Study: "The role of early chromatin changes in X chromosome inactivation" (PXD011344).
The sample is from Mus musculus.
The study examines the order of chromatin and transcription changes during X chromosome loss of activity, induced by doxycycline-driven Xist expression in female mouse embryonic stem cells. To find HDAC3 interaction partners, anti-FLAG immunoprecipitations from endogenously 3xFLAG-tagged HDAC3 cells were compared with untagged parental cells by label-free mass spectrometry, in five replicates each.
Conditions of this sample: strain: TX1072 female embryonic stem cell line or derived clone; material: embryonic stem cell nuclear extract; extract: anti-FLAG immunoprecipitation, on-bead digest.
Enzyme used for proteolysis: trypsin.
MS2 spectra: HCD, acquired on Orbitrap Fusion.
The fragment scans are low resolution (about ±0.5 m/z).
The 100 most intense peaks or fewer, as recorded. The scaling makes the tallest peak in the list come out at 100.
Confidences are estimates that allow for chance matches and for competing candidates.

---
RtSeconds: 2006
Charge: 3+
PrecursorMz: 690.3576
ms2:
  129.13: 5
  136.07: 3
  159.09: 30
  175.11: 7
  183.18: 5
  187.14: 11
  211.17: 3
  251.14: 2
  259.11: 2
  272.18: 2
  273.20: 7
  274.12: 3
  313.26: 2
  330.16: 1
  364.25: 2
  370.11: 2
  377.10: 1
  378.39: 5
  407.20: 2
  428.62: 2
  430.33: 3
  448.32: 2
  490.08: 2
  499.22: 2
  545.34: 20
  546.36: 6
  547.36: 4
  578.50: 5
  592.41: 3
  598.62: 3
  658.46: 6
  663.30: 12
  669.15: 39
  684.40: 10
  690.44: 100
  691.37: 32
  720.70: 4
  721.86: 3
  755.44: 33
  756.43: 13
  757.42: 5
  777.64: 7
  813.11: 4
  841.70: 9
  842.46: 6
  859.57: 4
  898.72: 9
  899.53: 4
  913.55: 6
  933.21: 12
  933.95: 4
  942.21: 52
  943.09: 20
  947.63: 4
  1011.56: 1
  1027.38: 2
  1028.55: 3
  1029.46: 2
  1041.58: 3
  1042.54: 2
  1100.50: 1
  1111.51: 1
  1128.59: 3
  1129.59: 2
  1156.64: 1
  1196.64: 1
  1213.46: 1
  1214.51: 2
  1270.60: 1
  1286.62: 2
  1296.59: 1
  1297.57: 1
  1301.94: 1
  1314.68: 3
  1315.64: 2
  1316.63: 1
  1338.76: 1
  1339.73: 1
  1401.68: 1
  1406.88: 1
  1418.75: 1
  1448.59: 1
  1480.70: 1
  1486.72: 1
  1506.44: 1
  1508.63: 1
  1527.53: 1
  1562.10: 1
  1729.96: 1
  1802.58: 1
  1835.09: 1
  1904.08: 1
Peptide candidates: {"SVSNGALRQDQGTPLPAMAR": 0.99}
Mass error: +1.3 ppm
Matched intensity: 45%
Bonds covered: 11 of 19
Source protein: Tyrosine-protein phosphatase non-receptor type 14 (Ptpn14, Q62130)
Position in protein: 760-779
Measured neutral mass: 2068.051 Da
Residues the ladder does not order: S1-V2, L7-D10, Q11-T13, A17-A19
Fragment ions:
159.09,a2
175.11,y1
187.14,b2
273.20,y5++
378.39,y7++
430.33,y4-H2O
448.32,y4
499.22,b6-NH3
545.34,y5
546.36,y5 13C
658.46,y6
684.40,precursor-H2O+++
755.44,y7
756.43,y7 13C
777.64,y14++
813.11,y15++
841.70,y16++
898.72,y17++
933.21,y18-H2O++
942.21,y18++
1011.56,b10-NH3
1028.55,b10
1029.46,b10 13C
1041.58,y10
1042.54,y10 13C
1196.64,b12-NH3
1314.68,b13
1315.64,b13 13C